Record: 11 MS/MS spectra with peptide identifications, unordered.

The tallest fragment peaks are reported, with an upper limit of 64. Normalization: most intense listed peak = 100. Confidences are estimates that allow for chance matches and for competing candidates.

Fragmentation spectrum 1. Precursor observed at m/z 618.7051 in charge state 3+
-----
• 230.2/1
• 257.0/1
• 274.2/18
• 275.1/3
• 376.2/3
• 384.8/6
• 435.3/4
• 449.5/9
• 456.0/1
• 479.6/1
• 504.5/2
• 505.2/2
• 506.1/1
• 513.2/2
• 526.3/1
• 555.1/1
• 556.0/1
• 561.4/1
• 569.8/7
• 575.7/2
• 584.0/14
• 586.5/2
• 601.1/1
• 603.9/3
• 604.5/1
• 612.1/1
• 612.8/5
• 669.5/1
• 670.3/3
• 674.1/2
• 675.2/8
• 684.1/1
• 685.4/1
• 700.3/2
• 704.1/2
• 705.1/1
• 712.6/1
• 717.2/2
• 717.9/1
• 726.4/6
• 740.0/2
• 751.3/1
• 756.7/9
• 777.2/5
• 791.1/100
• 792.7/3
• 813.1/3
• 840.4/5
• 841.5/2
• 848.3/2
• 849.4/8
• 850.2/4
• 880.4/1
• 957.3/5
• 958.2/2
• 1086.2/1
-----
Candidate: (+229.16)-ILVGREPGVTSIEVR
Confidence: secure
Protein: Transmembrane protein 132A (Tmem132a, Q922P8)
Precursor neutral mass: 1853.093 Da
Order not shown by the fragments: L2-R5, P7-V9, T10-I12
Marked peaks:
m/z 274.2: y2
m/z 704.1: y6
m/z 957.3: y9
m/z 756.7: y14^2
m/z 384.8: b5^2
m/z 449.5: b6^2
m/z 726.4: b12^2
m/z 791.1: b13^2
m/z 840.4: b14^2
m/z 705.1: y6 isotope
m/z 958.2: y9 isotope

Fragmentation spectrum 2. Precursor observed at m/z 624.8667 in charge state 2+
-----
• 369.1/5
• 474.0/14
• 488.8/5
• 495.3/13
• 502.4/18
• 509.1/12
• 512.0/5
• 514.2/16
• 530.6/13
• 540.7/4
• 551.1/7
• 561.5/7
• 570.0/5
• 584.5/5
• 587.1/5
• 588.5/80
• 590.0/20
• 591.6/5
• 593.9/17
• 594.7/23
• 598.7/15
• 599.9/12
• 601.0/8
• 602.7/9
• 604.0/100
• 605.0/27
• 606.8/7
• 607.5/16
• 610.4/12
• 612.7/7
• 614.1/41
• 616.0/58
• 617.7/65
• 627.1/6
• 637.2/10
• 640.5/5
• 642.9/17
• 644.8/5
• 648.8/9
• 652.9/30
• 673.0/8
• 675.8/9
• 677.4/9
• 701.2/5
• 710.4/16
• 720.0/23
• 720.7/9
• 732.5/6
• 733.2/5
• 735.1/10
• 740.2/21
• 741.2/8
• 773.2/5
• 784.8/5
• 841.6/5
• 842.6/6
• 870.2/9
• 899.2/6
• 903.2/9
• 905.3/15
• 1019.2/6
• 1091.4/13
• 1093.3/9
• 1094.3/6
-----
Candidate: (+229.16)-NGLLLYNGR
Confidence: probable
Protein: Cadherin EGF LAG seven-pass G-type receptor 2 (Celsr2, Q9R0M0)
Precursor neutral mass: 1247.719 Da
Order not shown by the fragments: G2-L3, N7-R9
Marked peaks:
m/z 509.1: y4
m/z 735.1: y6
m/z 905.3: y8
m/z 514.2: b3
m/z 627.1: b4
m/z 740.2: b5
m/z 903.2: b6
m/z 616.0: prec-H2O^2
m/z 741.2: b5 isotope

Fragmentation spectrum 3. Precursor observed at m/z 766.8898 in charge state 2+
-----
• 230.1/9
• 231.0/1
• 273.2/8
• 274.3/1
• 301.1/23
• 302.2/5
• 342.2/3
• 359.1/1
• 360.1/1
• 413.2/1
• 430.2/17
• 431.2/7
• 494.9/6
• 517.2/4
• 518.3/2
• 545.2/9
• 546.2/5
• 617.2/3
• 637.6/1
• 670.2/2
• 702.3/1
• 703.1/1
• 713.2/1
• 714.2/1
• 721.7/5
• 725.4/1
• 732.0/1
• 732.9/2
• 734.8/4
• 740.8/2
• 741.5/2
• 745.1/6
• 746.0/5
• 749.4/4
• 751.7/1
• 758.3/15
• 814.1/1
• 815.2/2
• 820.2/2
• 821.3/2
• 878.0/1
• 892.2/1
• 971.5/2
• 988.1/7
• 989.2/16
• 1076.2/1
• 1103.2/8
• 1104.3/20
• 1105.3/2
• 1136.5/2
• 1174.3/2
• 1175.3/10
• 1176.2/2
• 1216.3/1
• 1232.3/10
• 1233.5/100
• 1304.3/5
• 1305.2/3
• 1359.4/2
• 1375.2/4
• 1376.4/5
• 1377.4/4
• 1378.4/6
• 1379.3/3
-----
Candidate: (+229.16)-APFPATC(+57.02)EAPSR
Confidence: secure
Protein: Protein bassoon (Bsn, O88737)
Precursor neutral mass: 1531.765 Da
Order not shown by the fragments: P2-F3, P4-E8, P10-R12
Marked peaks:
m/z 430.2: y4
m/z 988.1: y9
m/z 1232.3: y11
m/z 301.1: b1
m/z 545.2: b3
m/z 1103.2: b8
m/z 1174.3: b9
m/z 342.2: y3-NH3
m/z 273.2: a1
m/z 517.2: a3
m/z 431.2: y4 isotope

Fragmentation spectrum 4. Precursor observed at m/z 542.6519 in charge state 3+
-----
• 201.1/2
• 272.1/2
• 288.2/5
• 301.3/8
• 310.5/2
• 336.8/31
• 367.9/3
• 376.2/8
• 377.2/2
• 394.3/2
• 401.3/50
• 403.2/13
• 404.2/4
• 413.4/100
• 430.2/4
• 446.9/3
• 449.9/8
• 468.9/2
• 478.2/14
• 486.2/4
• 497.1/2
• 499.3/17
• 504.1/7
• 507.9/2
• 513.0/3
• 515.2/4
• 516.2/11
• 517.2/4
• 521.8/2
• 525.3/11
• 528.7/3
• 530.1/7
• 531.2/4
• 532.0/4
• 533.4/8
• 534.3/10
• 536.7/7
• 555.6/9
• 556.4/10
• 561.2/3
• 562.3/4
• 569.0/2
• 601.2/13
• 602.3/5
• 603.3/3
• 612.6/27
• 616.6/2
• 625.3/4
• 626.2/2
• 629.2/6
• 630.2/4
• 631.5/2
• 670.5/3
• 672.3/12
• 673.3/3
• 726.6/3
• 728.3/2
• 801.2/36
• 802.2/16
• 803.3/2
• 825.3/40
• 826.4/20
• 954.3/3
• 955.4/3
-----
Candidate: (+229.16)-TAQAAEPVILDLR
Confidence: secure
Protein: Disabled homolog 1 (Dab1, P97318)
Precursor neutral mass: 1624.934 Da
Order not shown by the fragments: T1-Q3, L12-R13
Marked peaks:
m/z 288.2: y2
m/z 403.2: y3
m/z 516.2: y4
m/z 629.2: y5
m/z 728.3: y6
m/z 825.3: y7
m/z 413.4: y7^2
m/z 954.3: y8
m/z 478.2: y8^2
m/z 530.1: b3
m/z 601.2: b4
m/z 301.3: b4^2
m/z 672.3: b5
m/z 336.8: b5^2
m/z 801.2: b6
m/z 401.3: b6^2
m/z 449.9: b7^2
m/z 499.3: b8^2
m/z 555.6: b9^2
m/z 612.6: b10^2 or y11^2
m/z 404.2: y3 isotope
m/z 517.2: y4 isotope
m/z 602.3: b4 isotope
m/z 673.3: b5 isotope
m/z 802.2: b6 isotope
m/z 826.4: y7 isotope

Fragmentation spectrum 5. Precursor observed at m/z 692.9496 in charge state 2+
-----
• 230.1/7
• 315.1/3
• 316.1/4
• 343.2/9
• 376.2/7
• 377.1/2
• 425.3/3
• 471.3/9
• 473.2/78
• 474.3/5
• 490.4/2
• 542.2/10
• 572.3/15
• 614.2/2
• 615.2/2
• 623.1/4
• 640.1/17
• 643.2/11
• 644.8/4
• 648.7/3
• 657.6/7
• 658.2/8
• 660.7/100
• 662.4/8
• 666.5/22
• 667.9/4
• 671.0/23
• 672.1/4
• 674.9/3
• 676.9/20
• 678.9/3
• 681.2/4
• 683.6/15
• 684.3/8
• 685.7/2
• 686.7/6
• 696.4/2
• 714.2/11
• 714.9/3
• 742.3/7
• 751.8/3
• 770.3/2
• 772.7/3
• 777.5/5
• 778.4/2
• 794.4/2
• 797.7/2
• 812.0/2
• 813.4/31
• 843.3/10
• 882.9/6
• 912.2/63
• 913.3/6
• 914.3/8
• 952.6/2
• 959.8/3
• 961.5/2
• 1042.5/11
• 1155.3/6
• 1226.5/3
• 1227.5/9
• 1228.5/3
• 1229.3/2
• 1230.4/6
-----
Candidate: (+229.16)-LQATAVVPK(+229.16)
Confidence: secure
Protein: Amyloid beta precursor protein binding family B member 1 (Apbb1, Q9QXJ1)
Precursor neutral mass: 1383.885 Da
Order not shown by the fragments: none
Marked peaks:
m/z 376.2: y1
m/z 473.2: y2
m/z 572.3: y3
m/z 671.0: y4
m/z 742.3: y5
m/z 843.3: y6
m/z 914.3: y7
m/z 1042.5: y8
m/z 343.2: b1
m/z 471.3: b2
m/z 542.2: b3
m/z 643.2: b4
m/z 714.2: b5
m/z 813.4: b6
m/z 912.2: b7
m/z 696.4: b5-H2O
m/z 315.1: a1
m/z 683.6: prec-H2O^2
m/z 377.1: y1 isotope
m/z 474.3: y2 isotope
m/z 672.1: y4 isotope
m/z 913.3: b7 isotope

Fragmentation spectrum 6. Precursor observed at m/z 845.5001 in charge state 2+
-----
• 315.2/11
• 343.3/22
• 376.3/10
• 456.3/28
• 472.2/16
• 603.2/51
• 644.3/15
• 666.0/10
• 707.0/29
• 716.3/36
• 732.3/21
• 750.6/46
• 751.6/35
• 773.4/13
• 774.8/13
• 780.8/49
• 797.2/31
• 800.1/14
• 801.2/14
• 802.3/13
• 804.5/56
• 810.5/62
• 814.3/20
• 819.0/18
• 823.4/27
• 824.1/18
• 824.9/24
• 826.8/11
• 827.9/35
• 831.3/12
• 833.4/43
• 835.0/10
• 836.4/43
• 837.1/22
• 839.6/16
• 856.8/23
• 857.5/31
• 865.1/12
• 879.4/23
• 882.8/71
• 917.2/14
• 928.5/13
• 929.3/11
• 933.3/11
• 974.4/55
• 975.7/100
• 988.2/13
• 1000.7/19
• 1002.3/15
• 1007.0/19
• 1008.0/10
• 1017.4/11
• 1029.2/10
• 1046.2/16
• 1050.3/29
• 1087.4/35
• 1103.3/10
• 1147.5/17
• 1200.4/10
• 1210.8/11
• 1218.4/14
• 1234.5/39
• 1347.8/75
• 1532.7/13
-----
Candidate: (+229.16)-ILFIGC(+57.02)ITAPTVR
Confidence: secure
Precursor neutral mass: 1688.986 Da
Order not shown by the fragments: P10-R13
Marked peaks:
m/z 472.2: y4
m/z 644.3: y6
m/z 974.4: y9
m/z 1087.4: y10
m/z 1234.5: y11
m/z 1347.8: y12
m/z 343.3: b1
m/z 456.3: b2
m/z 603.2: b3
m/z 716.3: b4
m/z 773.4: b5
m/z 933.3: b6
m/z 1147.5: b8
m/z 315.2: a1
m/z 836.4: prec-H2O^2

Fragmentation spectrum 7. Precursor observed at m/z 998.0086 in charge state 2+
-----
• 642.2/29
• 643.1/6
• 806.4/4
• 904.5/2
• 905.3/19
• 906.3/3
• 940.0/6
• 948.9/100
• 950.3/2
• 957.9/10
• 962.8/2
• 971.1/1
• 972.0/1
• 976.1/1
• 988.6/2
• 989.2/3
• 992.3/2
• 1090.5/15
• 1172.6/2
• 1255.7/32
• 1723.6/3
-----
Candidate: (+229.16)-LWNYVPGLT(+79.97)PC(+57.02)LPR
Confidence: probable
Protein: Kinesin-like protein KIF21B (Kif21b, Q9QXL1)
Precursor neutral mass: 1994.003 Da
Order not shown by the fragments: L1-Y4, P6-L8, P10-L12, P13-R14
Marked peaks:
m/z 642.2: y5
m/z 1090.5: y9
m/z 806.4: b4
m/z 905.3: b5
m/z 1172.6: b8
m/z 1723.6: b12
m/z 992.3: y9-H3PO4
m/z 1255.7: b9-H3PO4
m/z 948.9: prec-H3PO4^2
m/z 906.3: b5 isotope

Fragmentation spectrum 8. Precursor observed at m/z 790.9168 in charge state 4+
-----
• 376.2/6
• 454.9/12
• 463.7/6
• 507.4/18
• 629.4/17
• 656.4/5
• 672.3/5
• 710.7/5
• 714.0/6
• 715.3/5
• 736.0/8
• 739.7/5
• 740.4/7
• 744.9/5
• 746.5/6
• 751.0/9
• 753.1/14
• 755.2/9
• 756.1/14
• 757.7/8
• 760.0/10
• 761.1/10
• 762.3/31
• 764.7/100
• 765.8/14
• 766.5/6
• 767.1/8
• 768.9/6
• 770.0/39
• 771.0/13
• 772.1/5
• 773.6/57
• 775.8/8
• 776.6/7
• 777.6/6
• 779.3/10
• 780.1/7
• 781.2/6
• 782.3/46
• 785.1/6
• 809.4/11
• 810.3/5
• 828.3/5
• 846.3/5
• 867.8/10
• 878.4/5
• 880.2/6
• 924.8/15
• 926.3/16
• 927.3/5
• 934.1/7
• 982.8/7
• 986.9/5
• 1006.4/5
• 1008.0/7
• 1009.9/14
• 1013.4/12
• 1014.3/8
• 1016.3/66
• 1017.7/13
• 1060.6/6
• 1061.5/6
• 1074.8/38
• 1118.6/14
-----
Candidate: (+229.16)-GTQLPTVSPSPPVMIPTVPHTEYIEGSP
Confidence: probable
Protein: Microtubule-associated protein 6 (Map6, Q7TSJ2)
Precursor neutral mass: 3159.638 Da
Order not shown by the fragments: G1-L4, P5-V7, P9-P11, P12-M14, P16-V18, P19-P28
Marked peaks:
m/z 770.0: y14^2
m/z 934.1: y17^2
m/z 1074.8: y20^2
m/z 629.4: b4
m/z 926.3: b7
m/z 1013.4: b8
m/z 867.8: b15^2
m/z 1016.3: b18^2
m/z 809.4: b6-H2O
m/z 927.3: b7 isotope
m/z 1014.3: b8 isotope

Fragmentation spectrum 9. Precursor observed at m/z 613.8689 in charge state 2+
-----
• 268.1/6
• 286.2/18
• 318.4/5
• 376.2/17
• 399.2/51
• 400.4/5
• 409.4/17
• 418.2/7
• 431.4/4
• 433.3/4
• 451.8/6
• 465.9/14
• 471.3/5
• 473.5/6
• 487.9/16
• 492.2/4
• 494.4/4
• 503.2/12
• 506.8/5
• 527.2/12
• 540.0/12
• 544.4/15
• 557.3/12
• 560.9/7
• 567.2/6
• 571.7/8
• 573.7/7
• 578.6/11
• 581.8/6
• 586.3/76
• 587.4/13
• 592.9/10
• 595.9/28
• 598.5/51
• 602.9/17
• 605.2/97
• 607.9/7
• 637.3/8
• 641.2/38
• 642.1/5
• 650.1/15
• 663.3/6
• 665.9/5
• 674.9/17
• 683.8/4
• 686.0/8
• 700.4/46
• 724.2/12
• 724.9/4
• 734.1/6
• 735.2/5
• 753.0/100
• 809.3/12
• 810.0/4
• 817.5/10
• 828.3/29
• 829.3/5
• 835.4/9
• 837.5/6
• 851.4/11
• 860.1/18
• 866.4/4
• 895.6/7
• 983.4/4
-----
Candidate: (+42.01)-ATAIQNPLK(+229.16)
Confidence: secure
Precursor neutral mass: 1225.723 Da
Order not shown by the fragments: P7-L8
Marked peaks:
m/z 376.2: y1
m/z 586.3: y3
m/z 700.4: y4
m/z 828.3: y5
m/z 506.8: y7^2
m/z 557.3: y8^2
m/z 286.2: b3
m/z 399.2: b4
m/z 527.2: b5
m/z 641.2: b6
m/z 851.4: b8
m/z 268.1: b3-H2O
m/z 605.2: prec-H2O^2
m/z 400.4: b4 isotope
m/z 587.4: y3 isotope
m/z 642.1: b6 isotope
m/z 829.3: y5 isotope

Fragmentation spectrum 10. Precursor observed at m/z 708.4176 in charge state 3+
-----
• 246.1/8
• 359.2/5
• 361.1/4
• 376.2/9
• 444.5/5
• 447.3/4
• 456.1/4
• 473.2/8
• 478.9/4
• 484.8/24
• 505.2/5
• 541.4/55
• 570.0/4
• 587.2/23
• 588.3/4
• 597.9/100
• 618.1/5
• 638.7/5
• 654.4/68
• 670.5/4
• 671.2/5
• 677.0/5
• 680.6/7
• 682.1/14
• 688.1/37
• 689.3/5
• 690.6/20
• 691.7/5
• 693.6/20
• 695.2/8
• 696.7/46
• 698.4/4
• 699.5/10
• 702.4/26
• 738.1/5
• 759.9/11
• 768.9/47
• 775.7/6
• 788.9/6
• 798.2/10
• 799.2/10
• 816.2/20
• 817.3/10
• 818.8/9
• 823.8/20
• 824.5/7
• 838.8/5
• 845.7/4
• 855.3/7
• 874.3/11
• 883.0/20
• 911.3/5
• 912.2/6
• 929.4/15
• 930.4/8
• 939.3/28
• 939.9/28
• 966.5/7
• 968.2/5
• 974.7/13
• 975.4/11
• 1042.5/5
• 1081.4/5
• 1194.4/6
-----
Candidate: (+229.16)-LPADTQILLLQTNNIAR
Confidence: secure
Protein: Leucine-rich repeat neuronal protein 3 (Lrrn3, Q8CBC6)
Precursor neutral mass: 2122.231 Da
Order not shown by the fragments: L1-Q6
Marked peaks:
m/z 246.1: y2
m/z 359.2: y3
m/z 473.2: y4
m/z 587.2: y5
m/z 688.1: y6
m/z 816.2: y7
m/z 929.4: y8
m/z 1042.5: y9
m/z 855.3: b6
m/z 968.2: b7
m/z 484.8: b7^2
m/z 1081.4: b8
m/z 541.4: b8^2
m/z 1194.4: b9
m/z 597.9: b9^2
m/z 654.4: b10^2
m/z 768.9: b12^2
m/z 883.0: b14^2
m/z 939.3: b15^2
m/z 974.7: b16^2
m/z 671.2: y6-NH3
m/z 799.2: y7-NH3
m/z 759.9: b12-H2O^2
m/z 702.4: prec-H2O^3
m/z 588.3: y5 isotope
m/z 817.3: y7 isotope
m/z 930.4: y8 isotope

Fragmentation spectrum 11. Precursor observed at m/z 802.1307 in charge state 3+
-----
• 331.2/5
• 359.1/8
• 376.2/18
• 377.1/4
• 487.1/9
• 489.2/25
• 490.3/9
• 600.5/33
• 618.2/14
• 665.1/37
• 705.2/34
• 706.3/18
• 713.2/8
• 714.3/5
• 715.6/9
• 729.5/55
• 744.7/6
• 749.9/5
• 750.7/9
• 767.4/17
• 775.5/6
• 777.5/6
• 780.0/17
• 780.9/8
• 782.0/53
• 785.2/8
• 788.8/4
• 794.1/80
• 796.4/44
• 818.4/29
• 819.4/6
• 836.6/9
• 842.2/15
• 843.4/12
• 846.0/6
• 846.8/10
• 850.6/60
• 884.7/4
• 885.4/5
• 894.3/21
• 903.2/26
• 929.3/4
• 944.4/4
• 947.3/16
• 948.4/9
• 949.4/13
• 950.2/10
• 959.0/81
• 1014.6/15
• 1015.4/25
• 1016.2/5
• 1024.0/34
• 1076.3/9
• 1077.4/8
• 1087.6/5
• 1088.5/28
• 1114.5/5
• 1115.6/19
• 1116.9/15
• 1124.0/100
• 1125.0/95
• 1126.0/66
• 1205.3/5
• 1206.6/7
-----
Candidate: (+229.16)-EQLLEK(+229.16)EEEISELK(+229.16)
Confidence: secure
Protein: Liprin-alpha-2 (Ppfia2, Q8BSS9)
Precursor neutral mass: 2403.370 Da
Order not shown by the fragments: none
Marked peaks:
m/z 376.2: y1
m/z 489.2: y2
m/z 618.2: y3
m/z 705.2: y4
m/z 818.4: y5
m/z 947.3: y6
m/z 1076.3: y7
m/z 782.0: y9^2
m/z 846.8: y10^2
m/z 903.2: y11^2
m/z 1024.0: y13^2
m/z 487.1: b2
m/z 713.2: b4
m/z 600.5: b6^2
m/z 665.1: b7^2
m/z 729.5: b8^2
m/z 794.1: b9^2
m/z 850.6: b10^2
m/z 959.0: b12^2
m/z 929.3: y6-H2O
m/z 949.4: b12-H2O^2
m/z 331.2: a1
m/z 359.1: b1 or y1-NH3
m/z 842.2: b5 or b10-NH3^2
m/z 1014.6: y13-H2O^2 or b13^2
m/z 796.4: prec-H2O^3
m/z 377.1: y1 isotope
m/z 490.3: y2 isotope
m/z 706.3: y4 isotope
m/z 819.4: y5 isotope
m/z 948.4: y6 isotope

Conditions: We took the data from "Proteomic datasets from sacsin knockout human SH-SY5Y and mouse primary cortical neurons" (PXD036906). The sample originates from Mus musculus. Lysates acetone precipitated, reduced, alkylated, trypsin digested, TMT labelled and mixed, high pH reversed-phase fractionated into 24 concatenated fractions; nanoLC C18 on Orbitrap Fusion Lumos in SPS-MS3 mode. Proteins were digested with trypsin. MS/MS fragmentation: CID. Fragments were measured at unit resolution, so match them within 0.5 m/z.